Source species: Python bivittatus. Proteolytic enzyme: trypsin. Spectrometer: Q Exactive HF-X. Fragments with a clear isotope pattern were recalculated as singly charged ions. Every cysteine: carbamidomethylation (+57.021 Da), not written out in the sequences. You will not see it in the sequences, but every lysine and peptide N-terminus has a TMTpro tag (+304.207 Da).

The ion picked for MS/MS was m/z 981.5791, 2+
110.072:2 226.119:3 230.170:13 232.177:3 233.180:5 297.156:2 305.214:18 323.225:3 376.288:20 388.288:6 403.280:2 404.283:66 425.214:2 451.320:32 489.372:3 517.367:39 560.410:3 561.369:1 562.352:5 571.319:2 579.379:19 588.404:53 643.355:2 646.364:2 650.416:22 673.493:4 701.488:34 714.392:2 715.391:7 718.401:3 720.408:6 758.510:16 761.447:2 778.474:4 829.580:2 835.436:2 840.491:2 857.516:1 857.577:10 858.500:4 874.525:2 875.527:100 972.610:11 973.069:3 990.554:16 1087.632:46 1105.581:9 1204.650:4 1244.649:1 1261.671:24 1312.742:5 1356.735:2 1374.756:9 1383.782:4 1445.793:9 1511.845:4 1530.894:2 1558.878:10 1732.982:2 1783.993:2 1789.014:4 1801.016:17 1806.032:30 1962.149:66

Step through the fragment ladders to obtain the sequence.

Given a precursor m/z of 981.5791 and a charge of 2+, the neutral mass equals 1961.144 Da.

y ladder as read from the C-terminus, with water plus a proton (19.018) as the base:
y1 451.320: +432.302 = K(+304.21)
y2 579.379: +128.059 = Q
y3 650.416: +71.037 = A
y4 778.474: +128.058 = Q
y5 875.527: +97.053 = P
y6 990.554: +115.027 = D
y7 1105.581: +115.027 = D
y8 1204.650: +99.069 = V
y9 1261.671: +57.021 = G
y10 1374.756: +113.085 = L/I
y11 1445.793: +71.037 = A
y12 1558.878: +113.085 = L/I
MH+ - last y ion: 403.27 = V with the terminal +304.21

From a start of one proton (1.007), the b ions read from the N-terminal end:
b1 404.283: +403.276 = V with the terminal +304.21
b2 517.367: +113.084 = L/I
b3 588.404: +71.037 = A
b4 701.488: +113.084 = L/I
b5 758.510: +57.022 = G
b6 857.577: +99.067 = V
b7 972.610: +115.033 = D
b8 1087.632: +115.022 = D
b10 1312.742: +225.110 = possibly P + Q (order not shown)
b11 1383.782: +71.040 = A
b12 1511.845: +128.063 = Q
Remaining mass between the last b ion and MH+ - H2O: 432.30 = K(+304.21)

VIAIGVDDPQAQK, calculated mass 1961.144 Da, is the peptide that was matched. Caveat: nothing in these steps tells L from I.

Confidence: confident
Assigned peaks: 226.119: int(PQ); 297.156: int(PQA); 305.214: tag ion; 376.288: a1; 404.283: b1; 425.214: int(PQAQ); 451.320: y1; 489.372: a2; 517.367: b2; 560.410: a3; 561.369: y2-H2O; 562.352: y2-NH3; 579.379: y2; 588.404: b3; 650.416: y3; 673.493: a4; 701.488: b4; 714.392: y11-H2O 2+; 758.510: b5; 761.447: y4-NH3; 778.474: y4; 829.580: a6; 857.577: b6; 858.500: y5-NH3; 875.527: y5; 972.610: b7; 973.069: parent-NH3 2+; 990.554: y6; 1087.632: b8; 1105.581: y7; 1204.650: y8; 1244.649: y9-NH3; 1261.671: y9; 1312.742: b10; 1356.735: y10-H2O; 1374.756: y10; 1383.782: b11; 1445.793: y11; 1511.845: b12; 1558.878: y12; 1962.149: parent